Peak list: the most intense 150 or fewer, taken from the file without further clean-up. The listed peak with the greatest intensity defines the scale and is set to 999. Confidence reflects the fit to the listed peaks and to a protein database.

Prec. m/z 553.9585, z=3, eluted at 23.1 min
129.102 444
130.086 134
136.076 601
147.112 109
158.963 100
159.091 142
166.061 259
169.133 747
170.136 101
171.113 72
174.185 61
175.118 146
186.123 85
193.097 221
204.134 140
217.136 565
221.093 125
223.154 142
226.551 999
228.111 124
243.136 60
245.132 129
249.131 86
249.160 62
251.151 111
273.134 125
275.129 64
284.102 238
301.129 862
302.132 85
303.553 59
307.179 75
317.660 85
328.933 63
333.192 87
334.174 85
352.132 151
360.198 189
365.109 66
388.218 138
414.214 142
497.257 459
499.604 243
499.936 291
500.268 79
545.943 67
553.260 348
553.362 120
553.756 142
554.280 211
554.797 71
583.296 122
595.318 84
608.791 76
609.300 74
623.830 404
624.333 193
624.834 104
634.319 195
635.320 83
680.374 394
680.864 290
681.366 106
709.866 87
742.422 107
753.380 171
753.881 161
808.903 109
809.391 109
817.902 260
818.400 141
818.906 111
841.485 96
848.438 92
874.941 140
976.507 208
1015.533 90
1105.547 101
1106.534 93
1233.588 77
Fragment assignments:
| m/z | ion |
|---|---|
| 147.112 | y_1 +K |
| 204.134 | y_2 +G |
| 388.218 | y_4 +PS |
| 245.132 | y_5++ +T |
| 742.422 | y_7 +RP |
| 841.485 | y_8 +V |
| 595.318 | y_11++ +ANY |
| 623.830 | y_12++ +G |
| 680.374 | y_13++ +L |
| 499.604 | y_14+++ +H |
| 301.129 | b_2 +YH |
| 414.214 | b_3 +L |
| 129.102 | y_1-H2O |
| 130.086 | y_1-NH3 |
| 186.123 | y_2-H2O |
| 273.134 | a_2 |
| 136.076 | immonium Y |
| 302.132 | b_2 13C |
| 499.936 | y_14+++ 13C |
| 500.268 | y_14+++ 13C2 |
| 624.333 | y_12++ 13C |
| 624.834 | y_12++ 13C2 |
Best candidate: YHLGANYVRPTPSGK [very strong]
Modifications: none
Mass error: +0.5 ppm
Bonds covered: 10 of 14
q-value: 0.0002
Order not shown by the fragments: A5-Y7, R9-P10, P12-S13

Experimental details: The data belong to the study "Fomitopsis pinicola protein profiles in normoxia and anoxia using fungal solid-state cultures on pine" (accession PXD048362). The sample material stems from Fomitopsis pinicola. The digest was prepared with trypsin. MS used: Orbitrap Exploris 480.